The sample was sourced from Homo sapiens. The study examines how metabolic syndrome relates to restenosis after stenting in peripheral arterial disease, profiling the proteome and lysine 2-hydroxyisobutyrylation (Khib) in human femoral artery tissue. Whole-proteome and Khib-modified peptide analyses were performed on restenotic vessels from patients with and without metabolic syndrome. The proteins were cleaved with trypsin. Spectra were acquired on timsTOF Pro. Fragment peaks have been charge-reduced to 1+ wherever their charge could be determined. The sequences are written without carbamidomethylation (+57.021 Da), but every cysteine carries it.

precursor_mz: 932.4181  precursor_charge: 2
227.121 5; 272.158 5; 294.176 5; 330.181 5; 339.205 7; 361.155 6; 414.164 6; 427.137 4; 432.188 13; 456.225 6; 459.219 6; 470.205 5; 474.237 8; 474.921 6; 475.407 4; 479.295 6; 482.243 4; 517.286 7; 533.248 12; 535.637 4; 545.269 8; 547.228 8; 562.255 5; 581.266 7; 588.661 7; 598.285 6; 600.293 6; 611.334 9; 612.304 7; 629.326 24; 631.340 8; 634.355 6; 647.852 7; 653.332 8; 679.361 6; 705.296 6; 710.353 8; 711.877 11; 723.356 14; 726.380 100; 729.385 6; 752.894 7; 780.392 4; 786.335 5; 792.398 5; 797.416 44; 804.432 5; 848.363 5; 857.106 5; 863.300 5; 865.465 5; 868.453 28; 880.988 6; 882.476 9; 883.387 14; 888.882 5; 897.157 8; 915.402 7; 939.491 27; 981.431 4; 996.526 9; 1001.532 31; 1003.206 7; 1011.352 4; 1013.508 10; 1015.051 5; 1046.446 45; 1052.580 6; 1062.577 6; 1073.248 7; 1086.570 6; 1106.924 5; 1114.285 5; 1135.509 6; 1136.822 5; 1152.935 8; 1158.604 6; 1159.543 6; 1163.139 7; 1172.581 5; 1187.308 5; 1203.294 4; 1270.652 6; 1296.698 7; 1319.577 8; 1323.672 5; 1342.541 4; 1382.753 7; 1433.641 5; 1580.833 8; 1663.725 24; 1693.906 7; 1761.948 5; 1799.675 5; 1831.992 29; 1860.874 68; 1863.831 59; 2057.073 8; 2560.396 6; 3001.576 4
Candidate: SLACLCLYCHEYFK (prob. 90%)
Mods: only the fixed ones; Share of listed intensity explained: 20%; Cleavages seen: 10 of 13
Peak annotations:
294.176 → y2
723.356 → y5
883.387 → y6
1046.446 → y7
1159.543 → y8
1319.577 → y9
1663.725 → y12
888.882 → y13²⁺
272.158 → b3
432.188 → b4
545.269 → b5
705.296 → b6
1863.831 → precursor